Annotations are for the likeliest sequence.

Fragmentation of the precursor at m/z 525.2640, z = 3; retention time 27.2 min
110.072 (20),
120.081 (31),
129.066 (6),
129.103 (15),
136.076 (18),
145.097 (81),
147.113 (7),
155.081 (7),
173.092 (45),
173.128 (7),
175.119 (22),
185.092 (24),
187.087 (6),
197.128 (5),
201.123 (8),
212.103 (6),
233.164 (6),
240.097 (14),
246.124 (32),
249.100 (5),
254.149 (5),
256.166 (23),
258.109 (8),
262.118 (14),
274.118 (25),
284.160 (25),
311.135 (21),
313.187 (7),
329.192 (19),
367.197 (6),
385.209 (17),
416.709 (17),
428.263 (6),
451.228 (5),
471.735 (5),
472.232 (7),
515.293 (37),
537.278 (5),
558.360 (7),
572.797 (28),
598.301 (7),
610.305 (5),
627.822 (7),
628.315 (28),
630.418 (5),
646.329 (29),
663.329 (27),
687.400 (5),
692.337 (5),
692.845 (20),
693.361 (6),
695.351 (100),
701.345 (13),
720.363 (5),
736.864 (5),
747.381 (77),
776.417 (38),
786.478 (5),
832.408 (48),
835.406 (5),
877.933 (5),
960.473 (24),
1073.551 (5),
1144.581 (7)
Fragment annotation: 110.07 immonium H; 120.08 immonium F; 145.10 a2; 155.08 b2-H2O; 173.09 b2; 175.12 y1; 240.10 int. EQ-H2O; 258.11 int. EQ; 313.19 int. QAL; 416.71 y6²⁺; 451.23 y3; 471.74 y7-H2O²⁺; 472.23 y7-NH3²⁺; 537.28 y8²⁺; 572.80 y9²⁺; 598.30 y4; 627.82 y10-H2O²⁺; 628.32 y10-NH3²⁺; 692.34 y11-H2O²⁺; 692.85 y11-NH3²⁺; 695.35 y5; 701.35 y11²⁺; 736.86 y12²⁺; 832.41 y6; 960.47 y7; 1073.55 y8; 1144.58 y9
ID: TAEQALQHPFFER (almost certain)
Formula: C71H104N20O21; Calculated monoisotopic mass: 1572.7685 Da; Error: +1.1 ppm; Bond coverage: 10 of 12; Protein: Phosphorylase b kinase gamma catalytic chain, liver/testis isoform (PHKG2, P15735); Protein positions: 281-293; Precursor neutral mass: 1572.770 Da; Order not shown by the fragments: E3-Q4, F11-E12

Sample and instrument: Species sampled: Homo sapiens. Fragmentation used: HCD.